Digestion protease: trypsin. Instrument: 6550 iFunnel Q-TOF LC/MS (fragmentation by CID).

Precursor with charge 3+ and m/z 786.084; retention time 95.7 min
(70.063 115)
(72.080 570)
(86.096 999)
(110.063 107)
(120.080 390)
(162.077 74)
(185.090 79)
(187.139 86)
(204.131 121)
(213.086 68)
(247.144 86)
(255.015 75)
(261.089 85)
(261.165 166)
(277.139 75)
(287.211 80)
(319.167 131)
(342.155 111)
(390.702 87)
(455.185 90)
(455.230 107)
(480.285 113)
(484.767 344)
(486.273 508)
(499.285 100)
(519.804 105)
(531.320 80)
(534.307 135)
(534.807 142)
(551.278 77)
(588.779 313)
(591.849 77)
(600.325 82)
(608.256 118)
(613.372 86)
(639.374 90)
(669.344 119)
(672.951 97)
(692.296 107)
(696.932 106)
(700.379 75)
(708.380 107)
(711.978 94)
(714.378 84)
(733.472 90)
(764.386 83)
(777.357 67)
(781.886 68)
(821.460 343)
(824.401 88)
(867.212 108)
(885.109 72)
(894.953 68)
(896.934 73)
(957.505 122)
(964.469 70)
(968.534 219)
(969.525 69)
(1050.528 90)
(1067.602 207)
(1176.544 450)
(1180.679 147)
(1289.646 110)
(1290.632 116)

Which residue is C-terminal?
K, lysine.

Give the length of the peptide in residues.
The peptide has 21 residues.

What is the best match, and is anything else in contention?
1. FHGLPGVIFVLPDSYIDPQNK (confidence 99%)

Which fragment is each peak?
70.06: immonium P, 72.08: immonium V, 86.10: immonium L/I, 120.08: immonium F, 185.09: internal PD-CO, 213.09: internal PD, 247.14: internal FV, 342.16: b3, 455.19: internal DPQN, 484.77: b9++, 486.27: y4, 534.31: b10++, 534.81: b10++ isotope, 588.78: y10++, 613.37: internal PGVIFV, 639.37: b12++, 708.38: b7, 714.38: y6, 821.46: b8, 964.47: y8, 968.53: b9, 1067.60: b10, 1176.54: y10, 1180.68: b11, 1289.65: y11

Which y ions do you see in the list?
y4, y6, y8, y10 and y11.

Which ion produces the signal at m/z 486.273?
At m/z 486.273: y4, corresponding to the last 4 residues (PQNK), charge 1+.